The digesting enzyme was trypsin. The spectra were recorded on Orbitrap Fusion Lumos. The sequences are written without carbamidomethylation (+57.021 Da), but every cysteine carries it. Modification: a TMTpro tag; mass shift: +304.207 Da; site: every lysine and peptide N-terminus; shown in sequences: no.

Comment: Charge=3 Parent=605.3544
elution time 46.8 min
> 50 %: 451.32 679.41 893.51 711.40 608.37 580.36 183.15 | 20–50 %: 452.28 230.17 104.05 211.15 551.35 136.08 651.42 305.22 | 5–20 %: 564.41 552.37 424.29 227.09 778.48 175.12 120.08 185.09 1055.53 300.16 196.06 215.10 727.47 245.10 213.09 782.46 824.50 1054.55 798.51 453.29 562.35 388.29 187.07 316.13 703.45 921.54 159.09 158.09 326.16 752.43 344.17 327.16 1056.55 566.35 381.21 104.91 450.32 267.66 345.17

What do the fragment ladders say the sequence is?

The precursor, m/z 605.3544 with charge state 3+, has neutral mass 1813.041 Da.

Reading the y ions from the C-terminus, with water plus a proton (19.018) as the start:
y1 451.32: +432.30 = K(+304.21)
y2 580.36: +129.04 = E
y3 711.40: +131.04 = M
y4 824.50: +113.10 = L/I
y5 921.54: +97.04 = P
Spacing between the final y ion and MH+: 892.51 = a gap (residues unknown)

With a proton (1.007) as the starting point, the b ladder from the N-terminus reads:
b2 551.35: +550.34 = perhaps F + V, after taking off the terminal +304.21 (order unknown)
b3 608.37: +57.02 = G
b4 679.41: +71.04 = A
b5 778.48: +99.07 = V
b6 893.51: +115.03 = D

That gives <gap 550.34>GAVDPLMEK; these steps do not settle the rest. I and L are not distinguished.

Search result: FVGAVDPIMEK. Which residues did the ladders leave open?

- [TMTpro]-FV: calculated 550.344, observed 550.34
The whole peptide comes to 1813.030 Da, against 1813.041 measured.

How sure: 0.99
Peak identities:
m/z 104.05: immonium M
m/z 120.08: immonium F
m/z 183.15: int. PI-CO
m/z 185.09: int. DP-CO
m/z 211.15: int. PI
m/z 213.09: int. DP
m/z 215.10: int. VD
m/z 305.22: cleaved tag
m/z 424.29: a1
m/z 451.32: y1
m/z 551.35: b2
m/z 562.35: y2-H2O
m/z 580.36: y2
m/z 608.37: b3
m/z 651.42: a4
m/z 679.41: b4
m/z 711.40: y3
m/z 778.48: b5
m/z 824.50: y4
m/z 893.51: b6
m/z 921.54: y5